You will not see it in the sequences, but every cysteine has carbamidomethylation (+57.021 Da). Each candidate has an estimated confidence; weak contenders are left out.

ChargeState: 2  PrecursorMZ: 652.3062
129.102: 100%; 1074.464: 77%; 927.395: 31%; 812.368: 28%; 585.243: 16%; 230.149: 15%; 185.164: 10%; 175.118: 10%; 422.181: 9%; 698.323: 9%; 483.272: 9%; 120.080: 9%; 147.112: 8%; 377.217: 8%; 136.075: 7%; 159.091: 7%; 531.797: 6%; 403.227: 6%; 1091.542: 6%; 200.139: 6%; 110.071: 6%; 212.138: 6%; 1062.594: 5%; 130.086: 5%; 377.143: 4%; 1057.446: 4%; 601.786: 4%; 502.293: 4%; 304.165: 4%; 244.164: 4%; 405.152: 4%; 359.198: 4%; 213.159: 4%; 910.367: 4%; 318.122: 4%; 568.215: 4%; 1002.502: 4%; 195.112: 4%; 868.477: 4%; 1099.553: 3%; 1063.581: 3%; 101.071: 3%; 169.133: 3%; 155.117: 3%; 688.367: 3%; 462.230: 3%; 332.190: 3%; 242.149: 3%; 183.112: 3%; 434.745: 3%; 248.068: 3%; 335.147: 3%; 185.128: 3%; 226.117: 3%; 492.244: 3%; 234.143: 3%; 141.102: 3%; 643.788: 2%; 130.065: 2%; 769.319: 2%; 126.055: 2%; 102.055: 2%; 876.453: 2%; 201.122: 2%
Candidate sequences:
1. TKFDNLYSCR - 99%
PTMs: only the fixed ones; Molecular formula: C56H86N16O18S; Precursor error: -3.7 ppm; Explained intensity: 50%; Backbone bonds with an ion: 9 of 9; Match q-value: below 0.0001; Protein match: Adenosylhomocysteinase (MEDL_33591, A0A8S3SIQ8); Measured neutral mass: 1302.598 Da; Order not shown by the fragments: none
Explained peaks:
120.080 → imm(F)
136.075 → imm(Y)
175.118 → y1
212.138 → b2-H2O
230.149 → b2
248.068 → SC internal
318.122 → y2-NH3
335.147 → y2
377.143 → FDN internal
377.217 → b3
405.152 → y3-NH3
422.181 → y3
492.244 → b4
568.215 → y4-NH3
585.243 → y4
601.786 → y9²⁺
643.788 → p-NH3²⁺
698.323 → y5
812.368 → y6
910.367 → y7-NH3
927.395 → y7
1057.446 → y8-NH3
1074.464 → y8

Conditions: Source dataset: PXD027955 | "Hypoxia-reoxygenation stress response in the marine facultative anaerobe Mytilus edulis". Source organism: Mytilus edulis. Peptides were generated by digestion with trypsin. The peptides were measured on Q Exactive.